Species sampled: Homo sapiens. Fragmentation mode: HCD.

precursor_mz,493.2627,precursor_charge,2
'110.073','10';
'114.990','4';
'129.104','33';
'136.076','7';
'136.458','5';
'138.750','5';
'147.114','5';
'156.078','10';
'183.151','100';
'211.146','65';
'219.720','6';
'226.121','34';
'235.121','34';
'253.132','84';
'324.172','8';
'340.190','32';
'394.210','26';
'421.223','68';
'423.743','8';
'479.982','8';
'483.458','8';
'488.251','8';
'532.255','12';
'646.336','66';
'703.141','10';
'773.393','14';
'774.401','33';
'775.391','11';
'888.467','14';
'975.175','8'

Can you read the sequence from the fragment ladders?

The precursor ion (m/z 493.2627, charge 2+) has a neutral mass of 984.511 Da.

y series, reading in from the C-terminus, initial value water plus a proton (19.018):
y1 156.078: +137.060 = H
y2 253.132: +97.054 = P
y3 324.172: +71.040 = A
y4 421.223: +97.051 = P
y6 646.336: +225.113 = possibly P + Q
y8 888.467: +242.131 = possibly E + L/I, or K + N
End of the y ladder to MH+: 97.05 = P

Reading from the N-terminal end, the b series starts at a proton (1.007):
b2 211.146: +210.139 = possibly L/I + P
b3 340.190: +129.044 = E

Across the two ladders, b 211.146 to the complement of y 888.467: 113.09 = L/I

Combined: PLE[gap 225.113]PAPH. These steps give only the mass of each gap. L is written for L/I.

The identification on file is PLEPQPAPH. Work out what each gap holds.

225.113 = PQ (calculated 225.111)
Peptide mass: 984.503 Da (calculated).

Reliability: secure, 99%
Matched peaks: 110.07 [H immonium], 156.08 [y1], 183.15 [a2], 211.15 [b2], 226.12 [PQ internal], 235.12 [y2-H2O], 253.13 [y2], 324.17 [y3], 340.19 [b3], 394.21 [PQPA internal], 421.22 [y4], 532.26 [y5-NH3], 646.34 [y6], 888.47 [y8]